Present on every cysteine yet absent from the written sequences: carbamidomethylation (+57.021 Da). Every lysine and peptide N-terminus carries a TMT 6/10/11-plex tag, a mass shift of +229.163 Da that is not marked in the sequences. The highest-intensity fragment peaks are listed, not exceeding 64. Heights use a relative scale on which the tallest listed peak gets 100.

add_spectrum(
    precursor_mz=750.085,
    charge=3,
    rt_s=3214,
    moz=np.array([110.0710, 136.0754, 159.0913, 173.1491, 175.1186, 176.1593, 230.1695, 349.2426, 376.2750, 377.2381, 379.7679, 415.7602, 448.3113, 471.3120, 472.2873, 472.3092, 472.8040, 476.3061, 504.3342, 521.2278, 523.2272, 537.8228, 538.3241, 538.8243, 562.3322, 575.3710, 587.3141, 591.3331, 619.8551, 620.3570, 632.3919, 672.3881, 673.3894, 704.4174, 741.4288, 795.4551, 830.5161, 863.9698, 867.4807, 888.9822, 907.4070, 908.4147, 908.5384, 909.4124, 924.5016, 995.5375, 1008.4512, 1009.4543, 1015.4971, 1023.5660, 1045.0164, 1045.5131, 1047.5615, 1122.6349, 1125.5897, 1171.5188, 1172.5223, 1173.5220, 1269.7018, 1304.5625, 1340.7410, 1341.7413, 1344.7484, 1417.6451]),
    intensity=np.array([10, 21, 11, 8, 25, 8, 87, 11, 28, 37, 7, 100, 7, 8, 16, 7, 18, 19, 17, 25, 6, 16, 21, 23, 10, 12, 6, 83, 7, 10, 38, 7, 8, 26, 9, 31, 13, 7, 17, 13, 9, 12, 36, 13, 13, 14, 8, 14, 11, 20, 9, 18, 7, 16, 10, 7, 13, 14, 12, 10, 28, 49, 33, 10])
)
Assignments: 136.0754 -> Y immonium; 175.1186 -> y1; 230.1695 -> intact tag; 472.2873 -> y4; 562.3322 -> b5++; 587.3141 -> y5; 888.9822 -> b11++; 1125.5897 -> y10
Best candidate: YLMKEPVLNDDLPSR (confidence 0.90)
PTMs: only the fixed ones
Molecular formula: C95[13C]8H168N22[15N]2O29S
Calculated mass: 2247.2339 Da
Intensity explained: 15%
Bond coverage: 4 of 14
Taxon: Mus musculus
Neutral mass: 2247.233 Da
Order taken from the database: Y1-E5, P6-D10, L12-S14
Apparently also in the isolation window: FVDLYGAQK (2+), giving 376.2750 -> y1; 476.3061 -> b2; 504.3342 -> y2; 575.3710 -> y3; 591.3331 -> b3; 632.3919 -> y4; 704.4174 -> b4; 795.4551 -> y5; 867.4807 -> b5; 908.5384 -> y6; 924.5016 -> b6; 995.5375 -> b7; 1023.5660 -> y7; 1122.6349 -> y8

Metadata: In terms of species, the sample is from Mus musculus. Peptides were generated by digestion with trypsin. The spectra come from Orbitrap Exploris 240, and fragmentation was by HCD.